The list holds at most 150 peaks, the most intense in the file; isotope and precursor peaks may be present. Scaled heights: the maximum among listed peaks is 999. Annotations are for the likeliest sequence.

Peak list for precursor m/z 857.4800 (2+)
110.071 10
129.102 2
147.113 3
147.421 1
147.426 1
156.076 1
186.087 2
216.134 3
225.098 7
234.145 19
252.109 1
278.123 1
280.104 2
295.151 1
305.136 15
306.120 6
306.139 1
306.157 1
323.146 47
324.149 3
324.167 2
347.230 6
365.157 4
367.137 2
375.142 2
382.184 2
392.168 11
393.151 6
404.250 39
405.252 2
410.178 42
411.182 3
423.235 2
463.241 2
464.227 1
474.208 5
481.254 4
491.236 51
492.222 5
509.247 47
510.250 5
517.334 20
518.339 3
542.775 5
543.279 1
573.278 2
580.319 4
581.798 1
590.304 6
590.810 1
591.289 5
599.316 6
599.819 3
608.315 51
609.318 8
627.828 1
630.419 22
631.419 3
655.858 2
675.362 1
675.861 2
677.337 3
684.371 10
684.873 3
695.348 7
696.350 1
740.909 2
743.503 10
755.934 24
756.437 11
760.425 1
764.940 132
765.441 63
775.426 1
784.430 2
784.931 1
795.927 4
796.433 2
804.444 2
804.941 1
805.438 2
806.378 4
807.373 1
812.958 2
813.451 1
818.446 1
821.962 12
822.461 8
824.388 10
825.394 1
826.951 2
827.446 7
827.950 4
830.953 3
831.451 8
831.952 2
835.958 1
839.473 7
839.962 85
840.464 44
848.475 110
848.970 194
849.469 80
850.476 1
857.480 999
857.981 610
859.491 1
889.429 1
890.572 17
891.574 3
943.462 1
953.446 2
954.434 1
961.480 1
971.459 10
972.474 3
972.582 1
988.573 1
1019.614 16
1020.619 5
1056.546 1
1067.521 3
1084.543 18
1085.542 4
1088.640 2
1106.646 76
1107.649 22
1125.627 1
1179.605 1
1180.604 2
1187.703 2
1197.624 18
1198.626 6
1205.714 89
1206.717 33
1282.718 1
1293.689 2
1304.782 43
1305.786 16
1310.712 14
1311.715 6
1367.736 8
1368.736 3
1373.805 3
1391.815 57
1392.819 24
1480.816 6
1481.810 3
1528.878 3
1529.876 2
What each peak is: y1+ (147.113) | y2+ (234.145) | y3+ (347.230) | y4+ (404.250) | y5+ (517.334) | y6+ (630.419) | y7+ (743.503) | y8+ (890.572) | y9+ (1019.614) | y10+ (1106.646) | y11+ (1205.714) | y12+ (1304.782) | y13+ (1391.815) | y14+ (1528.878) | y14++ (764.940) | y15++ (821.962) | b2+ (186.087) | b3+ (323.146) | b4+ (410.178) | b5+ (509.247) | b6+ (608.315) | b7+ (695.348) | b8+ (824.388) | b9+ (971.459) | b10+ (1084.543) | b10++ (542.775) | b11+ (1197.624) | b11++ (599.316) | b12+ (1310.712) | b12++ (655.858) | b13+ (1367.736) | b13++ (684.371) | b14+ (1480.816) | b14++ (740.909) | b15++ (784.430) | y1-H2O+ (129.102) | y2-H2O+ (216.134) | y10-H2O+ (1088.640) | y11-H2O+ (1187.703) | y13-H2O+ (1373.805) | y14-H2O++ (755.934) | y15-H2O++ (812.958) | b3-H2O+ (305.136) | b3-NH3+ (306.120) | b4-H2O+ (392.168) | b4-NH3+ (393.151) | b5-H2O+ (491.236) | b5-NH3+ (492.222) | b6-H2O+ (590.304) | b6-NH3+ (591.289) | b7-H2O+ (677.337) | b8-H2O+ (806.378) | b9-H2O+ (953.446) | b9-NH3+ (954.434) | b10-NH3+ (1067.521) | b11-H2O+ (1179.605) | b11-NH3+ (1180.604) | b12-NH3+ (1293.689) | b13-H2O++ (675.362) | b13-NH3++ (675.861) | b15-H2O++ (775.426) | a3+ (295.151) | a4+ (382.184) | a5+ (481.254) | a6+ (580.319) | a9+ (943.462) | a10+ (1056.546) | a12+ (1282.718) | parent-H2O++ (848.475) | parent-NH3++ (848.970) | parent++ (857.480) | HS internal (225.098) | NH internal (252.109) | HSV-H2O internal (306.157) | HSV internal (324.167) | HSVV internal (423.235) | immonium H (110.071) | b3-H2O+ isotope (306.139) | b3+ isotope (324.149) | y4+ isotope (405.252) | b4+ isotope (411.182) | b5+ isotope (510.250) | y5+ isotope (518.339) | b10++ isotope (543.279) | b11++ isotope (599.819) | b6+ isotope (609.318) | y6+ isotope (631.419) | b13++ isotope (684.873) | b7+ isotope (696.350) | y14-H2O++ isotope (756.437) | y14++ isotope (765.441) | b15++ isotope (784.931) | y15++ isotope (822.461) | b8+ isotope (825.394) | parent-NH3++ isotope (849.469) | parent++ isotope (857.981) | y8+ isotope (891.574) | y9+ isotope (1020.619) | b10+ isotope (1085.542) | y10+ isotope (1107.649) | b11+ isotope (1198.626) | y11+ isotope (1206.717) | y12+ isotope (1305.786) | b12+ isotope (1311.715) | b13+ isotope (1368.736) | y13+ isotope (1392.819) | b14+ isotope (1481.810) | y14+ isotope (1529.876)
Top hit: ANHSVVSEFILLGLSK
Conf.: 0.99
Mods: none
Formula: C78H128N20O23
Intensity explained: 94%
Order not shown by the fragments: none

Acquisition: Experimental condition: run type: standard. Fragmentation by HCD. Source: synthetic peptides.